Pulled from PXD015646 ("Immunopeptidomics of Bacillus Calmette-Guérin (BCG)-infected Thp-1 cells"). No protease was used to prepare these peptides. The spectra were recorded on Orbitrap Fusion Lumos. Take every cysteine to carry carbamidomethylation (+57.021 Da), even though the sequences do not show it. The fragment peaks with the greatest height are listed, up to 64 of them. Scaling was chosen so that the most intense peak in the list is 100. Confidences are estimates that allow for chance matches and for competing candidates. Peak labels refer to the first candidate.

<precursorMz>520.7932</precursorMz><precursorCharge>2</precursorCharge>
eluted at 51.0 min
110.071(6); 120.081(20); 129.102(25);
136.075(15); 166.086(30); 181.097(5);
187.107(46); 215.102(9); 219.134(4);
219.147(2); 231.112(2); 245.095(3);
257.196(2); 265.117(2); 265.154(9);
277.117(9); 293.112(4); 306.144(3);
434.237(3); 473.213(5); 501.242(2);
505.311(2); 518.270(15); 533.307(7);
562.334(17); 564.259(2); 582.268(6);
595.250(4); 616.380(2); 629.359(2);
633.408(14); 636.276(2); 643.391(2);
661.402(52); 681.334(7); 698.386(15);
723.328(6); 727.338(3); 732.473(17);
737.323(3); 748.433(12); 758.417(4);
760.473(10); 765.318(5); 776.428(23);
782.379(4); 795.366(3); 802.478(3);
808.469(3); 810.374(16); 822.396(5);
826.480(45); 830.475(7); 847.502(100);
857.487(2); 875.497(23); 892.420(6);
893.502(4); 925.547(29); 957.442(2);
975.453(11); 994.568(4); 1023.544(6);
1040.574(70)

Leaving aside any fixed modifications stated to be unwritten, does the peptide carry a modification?
Nope.

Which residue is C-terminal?
It is phenylalanine (F).

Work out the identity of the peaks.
{"120.081": "immonium F", "166.086": "y1", "187.107": "a2", "215.102": "b2", "265.154": "y2", "306.144": "int TGF", "434.237": "int KTGF", "629.359": "b6", "698.386": "y6", "748.433": "a7", "758.417": "b7-18", "776.428": "b7", "808.469": "y7-18", "826.480": "y7", "847.502": "a8", "857.487": "b8-18", "875.497": "b8", "925.547": "y8", "1040.574": "precursor"}

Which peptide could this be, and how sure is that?
DVKKTGFVF
Est. probability: 99%
Close rivals: none close